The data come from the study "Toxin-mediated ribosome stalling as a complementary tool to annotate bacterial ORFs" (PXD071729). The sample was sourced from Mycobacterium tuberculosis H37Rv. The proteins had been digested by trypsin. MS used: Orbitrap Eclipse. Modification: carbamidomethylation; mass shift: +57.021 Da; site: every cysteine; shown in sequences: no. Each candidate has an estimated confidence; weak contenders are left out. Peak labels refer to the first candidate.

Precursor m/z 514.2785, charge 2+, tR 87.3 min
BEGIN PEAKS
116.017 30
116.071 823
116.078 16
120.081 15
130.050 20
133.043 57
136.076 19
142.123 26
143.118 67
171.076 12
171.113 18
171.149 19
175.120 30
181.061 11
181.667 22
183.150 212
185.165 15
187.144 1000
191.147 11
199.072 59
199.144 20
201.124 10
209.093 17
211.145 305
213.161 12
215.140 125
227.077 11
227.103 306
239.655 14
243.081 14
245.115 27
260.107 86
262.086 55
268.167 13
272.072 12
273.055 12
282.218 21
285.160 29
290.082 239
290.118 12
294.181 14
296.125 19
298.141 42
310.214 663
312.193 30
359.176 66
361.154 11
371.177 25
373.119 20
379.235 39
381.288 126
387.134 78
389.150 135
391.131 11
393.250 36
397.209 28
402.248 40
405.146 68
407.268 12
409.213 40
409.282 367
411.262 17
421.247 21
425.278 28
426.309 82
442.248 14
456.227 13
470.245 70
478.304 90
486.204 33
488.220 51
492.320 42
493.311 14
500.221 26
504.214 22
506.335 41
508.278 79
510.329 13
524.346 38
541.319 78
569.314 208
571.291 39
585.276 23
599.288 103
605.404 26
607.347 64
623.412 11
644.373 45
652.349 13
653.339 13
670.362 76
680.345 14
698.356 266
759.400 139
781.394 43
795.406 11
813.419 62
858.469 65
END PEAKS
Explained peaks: y1+ +P = 116.071, y2+ +E = 245.115, y3+ +C = 405.146, y4+ +V = 504.214, y7+ +PIV = 813.419, b2+ +TI = 215.140, b3+ +P = 312.193, b4+ +I = 425.278, b5+ +V = 524.346, b6+ +V = 623.412, y2-H2O+ = 227.103, y3-H2O+ = 387.134, y4-H2O+ = 486.204, y5-H2O+ = 585.276, y6-H2O+ = 698.356, y7-H2O+ = 795.406, b3-H2O+ = 294.181, b4-H2O+ = 407.268, b5-H2O+ = 506.335, b6-H2O+ = 605.404, a2+ = 187.144, int. PIV = 310.214, int. VVC = 359.176, int. VCE = 389.150, int. PIVV = 409.282, int. VVCE = 488.220, int. PIVVC = 569.314, imm C(cam) = 133.043
Peptide: TIPIVVCEP (prob. 0.99)
PTMs: only the fixed ones | Formula: C46H78N10O14S | Theoretical neutral mass: 1026.5420 Da | Matched intensity: 60% | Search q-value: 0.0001 | Protein: Deazaflavin-dependent nitroreductase (ddn, P9WP15) | Residues: 143-151 | Protein's organism: Mycobacterium tuberculosis | Observed mass: 1026.542 Da | Order not shown by the fragments: T1-I2
Likely also present: GLVDELGGLR/2 at m/z 514.79, with b2+ = 171.113, y1+ = 175.120, y4+ = 402.248, y6+ = 644.373, y7+ = 759.400, y8+ = 858.469